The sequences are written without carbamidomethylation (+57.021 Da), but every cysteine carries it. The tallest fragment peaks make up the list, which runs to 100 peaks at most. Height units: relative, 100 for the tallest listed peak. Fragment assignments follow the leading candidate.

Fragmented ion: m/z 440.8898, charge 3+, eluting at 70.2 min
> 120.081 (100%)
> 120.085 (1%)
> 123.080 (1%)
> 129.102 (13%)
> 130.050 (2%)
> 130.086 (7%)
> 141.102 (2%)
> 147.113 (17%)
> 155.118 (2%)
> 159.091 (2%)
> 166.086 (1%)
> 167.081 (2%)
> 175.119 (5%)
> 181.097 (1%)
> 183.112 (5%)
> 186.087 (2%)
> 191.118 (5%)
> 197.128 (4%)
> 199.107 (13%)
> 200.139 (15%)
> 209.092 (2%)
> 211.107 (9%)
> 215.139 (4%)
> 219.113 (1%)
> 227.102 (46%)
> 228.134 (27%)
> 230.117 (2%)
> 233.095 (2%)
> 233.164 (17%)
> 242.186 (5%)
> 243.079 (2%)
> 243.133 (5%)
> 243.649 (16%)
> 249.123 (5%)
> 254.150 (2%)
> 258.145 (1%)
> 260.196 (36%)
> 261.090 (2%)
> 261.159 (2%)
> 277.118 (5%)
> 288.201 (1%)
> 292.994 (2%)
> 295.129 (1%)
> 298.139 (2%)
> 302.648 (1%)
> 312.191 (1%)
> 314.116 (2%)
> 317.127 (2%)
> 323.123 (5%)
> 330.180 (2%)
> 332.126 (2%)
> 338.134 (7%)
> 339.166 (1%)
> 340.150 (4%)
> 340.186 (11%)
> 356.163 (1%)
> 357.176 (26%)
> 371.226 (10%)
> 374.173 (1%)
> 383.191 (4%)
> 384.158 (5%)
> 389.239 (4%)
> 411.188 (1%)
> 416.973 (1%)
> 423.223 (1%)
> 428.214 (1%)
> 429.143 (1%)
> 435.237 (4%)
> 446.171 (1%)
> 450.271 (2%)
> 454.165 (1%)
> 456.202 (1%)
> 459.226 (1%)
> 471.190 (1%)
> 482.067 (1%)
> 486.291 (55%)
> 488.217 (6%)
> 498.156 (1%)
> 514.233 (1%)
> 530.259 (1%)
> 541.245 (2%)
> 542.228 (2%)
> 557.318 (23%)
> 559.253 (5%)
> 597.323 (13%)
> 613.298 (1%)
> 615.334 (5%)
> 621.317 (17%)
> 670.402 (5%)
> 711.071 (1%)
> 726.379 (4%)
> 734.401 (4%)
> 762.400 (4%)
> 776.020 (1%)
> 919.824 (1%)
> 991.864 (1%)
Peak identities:
147.113,y1 +K
260.196,y2 +I
389.239,y3 +E
486.291,y4 +P
243.649,y4²⁺
615.334,y5 +E
762.400,y6 +F
228.134,b2 +NL
357.176,b3 +E
488.217,b4 +M
559.253,b5 +A
129.102,y1-H2O
130.086,y1-NH3
242.186,y2-H2O
371.226,y3-H2O
597.323,y5-H2O
211.107,b2-NH3
339.166,b3-H2O
340.150,b3-NH3
471.190,b4-NH3
541.245,b5-H2O
542.228,b5-NH3
200.139,a2
191.118,internal AF-CO
199.107,internal EP-CO
209.092,internal EP-H2O
215.139,internal LE-CO
219.113,internal AF
227.102,internal EP
233.095,internal EM-CO
243.079,internal EM-H2O
243.133,internal LE
249.123,internal FE-CO
261.090,internal EM
277.118,internal FE
314.116,internal EMA-H2O
332.126,internal EMA
340.186,internal PEI
356.163,internal LEM-H2O
374.173,internal LEM
120.081,imm F
Interpretation: NLEMAFEPEIK
Match confidence: secure, 99%
Modified residues: none; Formula: C59H93N13O19S; Calculated monoisotopic mass: 1319.6431 Da; Precursor mass error: +3.4 ppm; Explained intensity: 74%; Bond coverage: 9 of 10; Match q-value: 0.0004; Protein match: Dolichyl-diphosphooligosaccharide--protein glycosyltransferase subunit SWP1 (SWP1, Q02795); Organism: Saccharomyces cerevisiae

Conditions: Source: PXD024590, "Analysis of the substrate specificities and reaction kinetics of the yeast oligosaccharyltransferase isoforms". The sample was sourced from Saccharomyces cerevisiae. Experimental condition: strain: BY4742 derivative; material: purified oligosaccharyltransferase complex; genotype: OST3 complex only (ost6 deletion, OST3 overexpression, OST4-1D4 tag); extract: tryptic peptides, EndoH deglycosylated. Proteolysis: trypsin. The instrument in this experiment was Q Exactive; ions were fragmented by HCD.